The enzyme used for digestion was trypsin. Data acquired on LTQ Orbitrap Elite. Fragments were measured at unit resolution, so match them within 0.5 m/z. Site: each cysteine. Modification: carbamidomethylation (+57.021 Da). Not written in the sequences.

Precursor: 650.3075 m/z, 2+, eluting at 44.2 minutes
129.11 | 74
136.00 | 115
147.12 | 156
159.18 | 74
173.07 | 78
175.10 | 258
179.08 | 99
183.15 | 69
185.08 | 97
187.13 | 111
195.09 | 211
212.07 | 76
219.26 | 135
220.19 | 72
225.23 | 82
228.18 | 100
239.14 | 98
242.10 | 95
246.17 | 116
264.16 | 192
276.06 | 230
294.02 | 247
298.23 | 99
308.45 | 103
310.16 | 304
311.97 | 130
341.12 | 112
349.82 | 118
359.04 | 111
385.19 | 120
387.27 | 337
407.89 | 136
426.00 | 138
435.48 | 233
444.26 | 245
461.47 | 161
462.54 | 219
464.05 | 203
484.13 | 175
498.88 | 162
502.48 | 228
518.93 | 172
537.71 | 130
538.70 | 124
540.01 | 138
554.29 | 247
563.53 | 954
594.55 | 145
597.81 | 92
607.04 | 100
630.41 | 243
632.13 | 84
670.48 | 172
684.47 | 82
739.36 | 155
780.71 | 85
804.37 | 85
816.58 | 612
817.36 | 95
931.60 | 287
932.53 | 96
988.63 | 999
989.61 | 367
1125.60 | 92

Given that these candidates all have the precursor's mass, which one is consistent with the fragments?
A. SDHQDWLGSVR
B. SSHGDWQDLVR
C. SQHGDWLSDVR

Option B: SSHGDWQDLVR. Tally of matched b and y ions: 6 for A, 14 for B and 4 for C.

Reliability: 99%
Peak identities: y3 at 387.27, y4 at 502.48, y5 at 630.41, y6 at 816.58, y7 at 931.60, y8 at 988.63, y10^2+ at 607.04, b5 at 484.13, b6 at 670.48, a2 at 147.12, a4 at 341.12, b2 or y1 at 175.10, y9^2+ or b10^2+ at 563.53, y9 or b10 at 1125.60, imm(W) at 159.18, y7 iso1 at 932.53, y8 iso1 at 989.61